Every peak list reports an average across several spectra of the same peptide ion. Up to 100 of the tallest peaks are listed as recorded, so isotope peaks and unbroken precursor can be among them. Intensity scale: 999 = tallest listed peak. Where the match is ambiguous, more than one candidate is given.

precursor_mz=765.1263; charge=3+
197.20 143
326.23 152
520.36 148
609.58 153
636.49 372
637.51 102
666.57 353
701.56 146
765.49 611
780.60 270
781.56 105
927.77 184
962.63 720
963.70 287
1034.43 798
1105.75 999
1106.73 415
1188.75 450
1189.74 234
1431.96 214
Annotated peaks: 666.57 -> y6 | 780.60 -> y7 +N | 1105.75 -> y10 +PN(deam)I | 1431.96 -> y14 | 927.77 -> y18++ | 1034.43 -> y21++ +GGV | 1188.75 -> b13 | 636.49 -> b7-H2O | 637.51 -> b7-H2O isotope | 781.56 -> y7 isotope | 1106.73 -> y10 isotope | 1189.74 -> b13 isotope
Sequences that fit: {"LLGGVTIAHGGVLPN(deam)INPVLLPK": "50%", "LLGGVTIAHGGVLPNIN(deam)PVLLPK": "40%"}
Protein's organism: Zea mays

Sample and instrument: Taxon: Zea mays. Note that fragmentation was by HCD. Fragment tolerance: 0.5 m/z.